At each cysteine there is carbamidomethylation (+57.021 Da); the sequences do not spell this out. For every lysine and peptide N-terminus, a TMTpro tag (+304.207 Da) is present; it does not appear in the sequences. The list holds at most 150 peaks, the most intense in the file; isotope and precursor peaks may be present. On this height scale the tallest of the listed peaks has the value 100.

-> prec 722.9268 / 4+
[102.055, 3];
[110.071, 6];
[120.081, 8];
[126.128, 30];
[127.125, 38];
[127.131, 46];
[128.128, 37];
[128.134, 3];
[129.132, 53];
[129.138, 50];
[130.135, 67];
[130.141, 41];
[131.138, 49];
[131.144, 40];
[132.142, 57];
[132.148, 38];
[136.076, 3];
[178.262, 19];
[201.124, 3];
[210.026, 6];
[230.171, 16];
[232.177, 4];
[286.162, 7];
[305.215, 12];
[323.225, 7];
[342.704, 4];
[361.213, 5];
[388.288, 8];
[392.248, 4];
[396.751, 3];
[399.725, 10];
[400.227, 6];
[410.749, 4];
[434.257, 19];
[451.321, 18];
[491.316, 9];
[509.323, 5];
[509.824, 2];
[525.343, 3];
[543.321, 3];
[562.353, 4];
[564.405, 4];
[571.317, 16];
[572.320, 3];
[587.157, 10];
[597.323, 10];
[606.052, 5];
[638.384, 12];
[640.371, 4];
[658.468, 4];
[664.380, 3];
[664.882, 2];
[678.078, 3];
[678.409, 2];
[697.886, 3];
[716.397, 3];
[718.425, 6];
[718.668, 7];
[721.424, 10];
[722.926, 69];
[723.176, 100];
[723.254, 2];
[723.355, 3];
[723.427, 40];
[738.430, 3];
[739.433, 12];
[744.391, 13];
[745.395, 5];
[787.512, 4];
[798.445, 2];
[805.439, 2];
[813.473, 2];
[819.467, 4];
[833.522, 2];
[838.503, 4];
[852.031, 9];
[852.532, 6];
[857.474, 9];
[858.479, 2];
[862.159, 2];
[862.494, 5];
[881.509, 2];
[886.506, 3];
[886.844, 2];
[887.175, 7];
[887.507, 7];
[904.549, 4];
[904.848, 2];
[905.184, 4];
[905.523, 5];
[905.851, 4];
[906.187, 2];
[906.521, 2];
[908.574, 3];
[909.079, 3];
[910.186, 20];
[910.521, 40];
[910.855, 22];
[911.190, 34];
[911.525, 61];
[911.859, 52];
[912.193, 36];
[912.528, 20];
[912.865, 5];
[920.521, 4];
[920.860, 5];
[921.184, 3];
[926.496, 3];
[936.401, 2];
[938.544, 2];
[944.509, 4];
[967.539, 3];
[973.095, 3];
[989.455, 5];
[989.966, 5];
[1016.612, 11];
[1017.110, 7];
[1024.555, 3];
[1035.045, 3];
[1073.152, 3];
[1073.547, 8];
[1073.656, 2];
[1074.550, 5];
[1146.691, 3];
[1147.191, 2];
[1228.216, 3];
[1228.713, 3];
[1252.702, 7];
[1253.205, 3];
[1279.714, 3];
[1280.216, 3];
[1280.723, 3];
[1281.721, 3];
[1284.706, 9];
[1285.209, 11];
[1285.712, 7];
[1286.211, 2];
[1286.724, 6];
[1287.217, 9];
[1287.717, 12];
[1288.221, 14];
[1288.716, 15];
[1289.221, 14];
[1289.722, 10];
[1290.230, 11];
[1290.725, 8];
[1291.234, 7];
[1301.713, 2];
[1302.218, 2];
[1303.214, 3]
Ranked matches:
  EYFLSEIEEEKKK: 0.99
Modified residues: only the fixed ones
Elemental formula: C108[13C]28H218N20[15N]8O38
Precursor error: +3.2 ppm
From protein: Kelch-like protein 41 (Klhl41, A2AUC9)
Residues: 60-72
Protein's organism: Mus musculus
Measured neutral mass: 2887.678 Da
Order not shown by the fragments: none
Peaks accounted for:
723.176 precursor(4+) M+1
722.926 precursor(4+)
130.135 tag reporter
132.142 tag reporter
129.132 tag reporter
129.138 tag reporter
131.138 tag reporter
127.131 tag reporter
130.141 tag reporter
131.144 tag reporter
723.427 precursor(4+) M+2
127.125 tag reporter
132.148 tag reporter
128.128 tag reporter
126.128 tag reporter
434.257 b1
451.321 y1
744.391 b3
305.215 cleaved tag
1016.612 y9(2+)
597.323 b2
857.474 b4
852.031 y6(2+)
1073.547 b6
120.081 imm F
1017.110 y9(2+) M+1
718.668 precursor-NH3(4+)
718.425 precursor-H2O(4+)
852.532 y6(2+) M+1
606.052 y7(3+)
745.395 b3 M+1
1074.550 b6 M+1
658.468 y3(2+)
944.509 b5
787.512 y5(2+)
973.095 y8(2+)
102.055 imm E
128.134 tag reporter
908.574 y7(2+)
1073.152 y10(2+)
1146.691 y11(2+)
909.079 y7(2+) M+1
1228.713 y12(2+) M+1
525.343 y5(3+)
136.076 imm Y
716.397 a3
926.496 b5-H2O
1228.216 y12(2+)
678.078 y9(3+)
1073.656 y10(2+) M+1
678.409 y9(3+) M+1
1147.191 y11(2+) M+1
858.479 b4 M+1

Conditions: Material from Mus musculus was analysed. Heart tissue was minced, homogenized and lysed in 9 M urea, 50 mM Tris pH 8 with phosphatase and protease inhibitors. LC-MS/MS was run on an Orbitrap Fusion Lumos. Sample conditions: material: heart. Enzyme: trypsin. Instrument used: Orbitrap Fusion Lumos. Fragmentation used: HCD.